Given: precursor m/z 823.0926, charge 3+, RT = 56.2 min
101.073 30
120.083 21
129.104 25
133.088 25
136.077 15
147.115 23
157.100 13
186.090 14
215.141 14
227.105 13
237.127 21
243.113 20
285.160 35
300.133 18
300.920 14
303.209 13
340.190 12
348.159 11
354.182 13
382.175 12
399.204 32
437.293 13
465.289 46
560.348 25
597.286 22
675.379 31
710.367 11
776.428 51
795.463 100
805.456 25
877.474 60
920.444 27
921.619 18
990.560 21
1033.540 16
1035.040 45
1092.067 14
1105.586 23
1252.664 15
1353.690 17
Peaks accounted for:
y(1) +K 147.115
y(3) +GV 303.209
y(6) +GSI 560.348
y(7) +D 675.379
y(8) +T 776.428
y(9) +T 877.474
y(10) +L 990.560
y(11) +D 1105.586
y(12) +F 1252.664
y(19)++ 1035.040
y(20)++ +N 1092.067
b(2) +VG 157.100
b(3) +Q 285.160
b(4) +N 399.204
b(4)-NH3 382.175
a(2) 129.104
int(GQ) 186.090
int(LT) 215.141
int(QN) 243.113
int(GQN) 300.133
imm Q 101.073
imm F 120.083
Likeliest peptide: VGQNPDFDKLTFDLTTDGSIGVK
Reliability: confident, 99%
Modifications: none
Formula: C109H171N27O38
Calculated mass: 2466.2278 Da
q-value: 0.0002
Protein: DNA-directed RNA polymerase subunit alpha (rpoA, A0A1D2KUK9)
Residues: 185-207
Protein's organism: Brochothrix thermosphacta
Measured neutral mass: 2466.256 Da

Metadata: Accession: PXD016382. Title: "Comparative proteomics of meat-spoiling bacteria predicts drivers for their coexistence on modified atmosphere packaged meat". Recorded for this sample: material: bacterial cells; medium: meat simulation medium; time: exponential growth phase. Cleaved with trypsin. Spectra were recorded on Q Exactive HF-X using HCD fragmentation.